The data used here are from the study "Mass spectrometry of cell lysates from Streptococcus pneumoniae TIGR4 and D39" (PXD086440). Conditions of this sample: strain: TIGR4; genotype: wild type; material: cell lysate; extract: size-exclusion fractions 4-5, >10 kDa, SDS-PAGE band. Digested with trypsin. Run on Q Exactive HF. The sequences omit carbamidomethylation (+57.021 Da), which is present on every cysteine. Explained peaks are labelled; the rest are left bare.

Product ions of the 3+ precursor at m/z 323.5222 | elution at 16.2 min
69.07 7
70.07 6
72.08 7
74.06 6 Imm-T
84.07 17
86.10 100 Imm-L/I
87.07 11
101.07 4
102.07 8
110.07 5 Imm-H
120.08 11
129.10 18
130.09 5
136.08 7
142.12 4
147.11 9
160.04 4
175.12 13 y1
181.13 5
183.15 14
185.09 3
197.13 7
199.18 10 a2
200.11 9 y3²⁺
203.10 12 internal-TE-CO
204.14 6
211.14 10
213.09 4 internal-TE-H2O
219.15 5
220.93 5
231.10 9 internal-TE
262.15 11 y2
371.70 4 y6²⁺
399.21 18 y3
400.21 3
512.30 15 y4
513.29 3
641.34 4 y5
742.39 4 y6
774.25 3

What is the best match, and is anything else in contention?
  IITEIHSR: 99%

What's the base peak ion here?
The ion Imm-L/I accounts for m/z 86.10: the immonium ion of leucine or isoleucine.

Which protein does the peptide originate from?
Anaerobic ribonucleoside-triphosphate reductase (nrdD, A0A0H2ZR20, Streptococcus pneumoniae), residues 60 to 67.

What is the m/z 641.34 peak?
The peak at m/z 641.34 comes from y5, that is, the last 5 residues (EIHSR), charge 1+.

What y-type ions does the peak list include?
y1, y2, y3, y4, y5 and y6.